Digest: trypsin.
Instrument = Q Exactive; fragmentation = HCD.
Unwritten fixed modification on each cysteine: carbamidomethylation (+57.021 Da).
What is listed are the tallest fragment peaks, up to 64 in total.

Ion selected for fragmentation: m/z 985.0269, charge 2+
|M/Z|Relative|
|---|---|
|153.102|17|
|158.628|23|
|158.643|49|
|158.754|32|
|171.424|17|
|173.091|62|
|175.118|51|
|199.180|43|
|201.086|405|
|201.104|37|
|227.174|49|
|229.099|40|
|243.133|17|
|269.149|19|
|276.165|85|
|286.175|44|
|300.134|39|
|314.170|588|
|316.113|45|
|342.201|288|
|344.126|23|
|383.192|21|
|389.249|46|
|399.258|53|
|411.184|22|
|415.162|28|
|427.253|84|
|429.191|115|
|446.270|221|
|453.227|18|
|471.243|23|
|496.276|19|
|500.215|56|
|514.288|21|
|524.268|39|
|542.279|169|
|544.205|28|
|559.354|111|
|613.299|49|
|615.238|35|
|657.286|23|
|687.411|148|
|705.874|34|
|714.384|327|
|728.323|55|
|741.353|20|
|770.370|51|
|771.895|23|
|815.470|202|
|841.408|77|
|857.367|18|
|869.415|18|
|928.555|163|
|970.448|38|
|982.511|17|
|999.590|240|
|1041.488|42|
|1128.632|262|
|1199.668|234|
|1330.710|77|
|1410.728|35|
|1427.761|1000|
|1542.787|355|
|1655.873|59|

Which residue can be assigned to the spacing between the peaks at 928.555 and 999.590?
Spacing 71.035 -> alanine (A), residue mass 71.037.

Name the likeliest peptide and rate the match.
AELLDPMAEALQQLGLTR [99%]

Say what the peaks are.
175.12,y1
276.17,y2
389.25,y3
446.27,y4
559.35,y5
687.41,y6
815.47,y7
928.56,y8
999.59,y9
1128.63,y10
1199.67,y11
1330.71,y12
1427.76,y13
714.38,y13++
1542.79,y14
771.90,y14++
1655.87,y15
201.09,b2
314.17,b3
427.25,b4
542.28,b5
770.37,b7
841.41,b8
970.45,b9
1041.49,b10
1410.73,y13-NH3
705.87,y13-NH3++
524.27,b5-H2O
173.09,a2
286.18,a3
399.26,a4
514.29,a5
199.18,int. LL-CO
201.10,int. PM-CO
227.17,int. LL
229.10,int. PM
243.13,int. EL
300.13,int. PMA
342.20,int. LLD
344.13,int. DPM
415.16,int. DPMA
471.24,int. ELLD
500.22,int. PMAEA
613.30,int. PMAEAL

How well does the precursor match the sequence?
Calculated m/z 985.0248 implies an error of +2.1 ppm.